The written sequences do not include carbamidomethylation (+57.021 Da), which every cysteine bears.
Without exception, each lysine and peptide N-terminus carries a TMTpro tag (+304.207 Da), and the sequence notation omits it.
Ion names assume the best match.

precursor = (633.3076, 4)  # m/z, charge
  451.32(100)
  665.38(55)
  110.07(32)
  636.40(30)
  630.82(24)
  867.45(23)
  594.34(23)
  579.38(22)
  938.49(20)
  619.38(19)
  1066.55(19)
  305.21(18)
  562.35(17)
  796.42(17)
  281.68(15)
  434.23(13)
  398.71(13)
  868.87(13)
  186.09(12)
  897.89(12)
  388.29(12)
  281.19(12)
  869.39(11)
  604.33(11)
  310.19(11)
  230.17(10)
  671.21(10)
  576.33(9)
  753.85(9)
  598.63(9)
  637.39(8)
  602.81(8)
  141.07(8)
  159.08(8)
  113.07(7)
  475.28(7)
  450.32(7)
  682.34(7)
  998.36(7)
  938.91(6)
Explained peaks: 451.32 = y1 +K | 579.38 = y2 +Q | 636.40 = y3 +G | 594.34 = b3 +TST | 665.38 = b4 +A | 796.42 = b5 +M | 867.45 = b6 +A | 938.49 = b7 +A | 1066.55 = b8 +Q | 630.82 = b10 2+ +HG | 753.85 = b12 2+ +MD | 868.87 = b14 2+ +DD | 562.35 = y2-NH3 | 281.68 = y2-NH3 2+ | 619.38 = y3-NH3 | 310.19 = y3-NH3 2+ | 475.28 = b2-H2O | 576.33 = b3-H2O | 938.91 = b16-H2O 2+ | 637.39 = a4 | 141.07 = int GT-H2O | 159.08 = int GT | 186.09 = int GQ | 110.07 = imm. H | 305.21 = whole tag
Leading candidate: TSTAMAAQHGMDDDGTGQK
Certainty: confident
Mods: only the fixed ones; Precursor mass error: -2.8 ppm; Share of listed intensity explained: 78%; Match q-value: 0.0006; Source protein: Gelsolin (GSN, P06396); Location: 429-447; Taxon: Homo sapiens

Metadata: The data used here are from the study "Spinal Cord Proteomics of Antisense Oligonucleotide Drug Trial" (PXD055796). Species sampled: Homo sapiens. Sample conditions: run type: fraction series; material: spinal cord tissue; extract: high-pH reversed-phase peptide fraction; fraction: 55. The protease here was trypsin. Setup: Orbitrap Astral, HCD.